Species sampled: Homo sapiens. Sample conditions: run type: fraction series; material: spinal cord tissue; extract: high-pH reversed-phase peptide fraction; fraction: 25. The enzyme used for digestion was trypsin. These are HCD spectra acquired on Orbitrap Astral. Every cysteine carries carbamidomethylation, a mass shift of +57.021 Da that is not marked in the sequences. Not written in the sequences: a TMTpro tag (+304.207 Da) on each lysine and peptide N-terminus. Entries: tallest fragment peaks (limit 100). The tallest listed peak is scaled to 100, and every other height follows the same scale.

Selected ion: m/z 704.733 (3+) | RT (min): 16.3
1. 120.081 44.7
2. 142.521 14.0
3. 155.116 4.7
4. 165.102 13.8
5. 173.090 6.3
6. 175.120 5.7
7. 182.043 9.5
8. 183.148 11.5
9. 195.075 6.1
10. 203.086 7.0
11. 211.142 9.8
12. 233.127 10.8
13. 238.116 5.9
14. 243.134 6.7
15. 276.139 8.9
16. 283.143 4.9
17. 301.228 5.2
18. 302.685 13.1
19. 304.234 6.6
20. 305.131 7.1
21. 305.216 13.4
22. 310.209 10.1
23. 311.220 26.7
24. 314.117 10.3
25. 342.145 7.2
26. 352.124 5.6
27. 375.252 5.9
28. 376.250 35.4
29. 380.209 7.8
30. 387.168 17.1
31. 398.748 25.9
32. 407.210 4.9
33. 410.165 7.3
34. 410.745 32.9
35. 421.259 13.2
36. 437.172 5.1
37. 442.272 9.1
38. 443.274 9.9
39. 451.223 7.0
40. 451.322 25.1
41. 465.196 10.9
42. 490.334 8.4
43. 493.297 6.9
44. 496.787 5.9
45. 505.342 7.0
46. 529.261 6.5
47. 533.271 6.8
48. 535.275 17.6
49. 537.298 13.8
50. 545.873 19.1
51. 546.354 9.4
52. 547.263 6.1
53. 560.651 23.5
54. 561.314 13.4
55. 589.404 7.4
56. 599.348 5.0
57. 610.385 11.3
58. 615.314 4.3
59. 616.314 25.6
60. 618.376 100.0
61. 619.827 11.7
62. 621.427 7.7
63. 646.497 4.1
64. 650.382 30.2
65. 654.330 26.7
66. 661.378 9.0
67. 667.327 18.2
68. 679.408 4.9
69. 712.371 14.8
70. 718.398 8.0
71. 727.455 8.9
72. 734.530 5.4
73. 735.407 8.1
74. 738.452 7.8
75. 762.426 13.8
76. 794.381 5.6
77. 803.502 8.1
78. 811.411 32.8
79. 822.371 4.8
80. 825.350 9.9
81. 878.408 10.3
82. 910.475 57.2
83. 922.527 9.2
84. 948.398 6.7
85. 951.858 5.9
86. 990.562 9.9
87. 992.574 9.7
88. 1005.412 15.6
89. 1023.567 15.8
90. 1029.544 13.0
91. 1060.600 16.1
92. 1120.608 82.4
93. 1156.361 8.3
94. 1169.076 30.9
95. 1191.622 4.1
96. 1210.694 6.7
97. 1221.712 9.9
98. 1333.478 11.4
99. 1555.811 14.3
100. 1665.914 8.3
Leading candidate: ALEFQVPLVFNEVFR
Match probability: 99%
Alternative assignments: none
Modifications: only the fixed ones | Elemental formula: C95[13C]7H155N21[15N]2O25 | Theoretical neutral mass: 2111.1740 Da | Intensity explained: 31% | Backbone bonds with an ion: 8 of 14 | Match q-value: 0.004 | Organism: Homo sapiens | Stretches of unproven order: L2-E3, F4-V6, F10-E12, V13-F14
Interpreted peaks: 175.12 (y1), 421.26 (y3), 811.41 (y6), 910.48 (y7), 1023.57 (y8), 1120.61 (y9), 376.25 (b1), 618.38 (b3), 992.57 (b6), 533.27 (y4-NH3), 794.38 (y6-NH3), 120.08 (imm F), 305.22 (intact tag)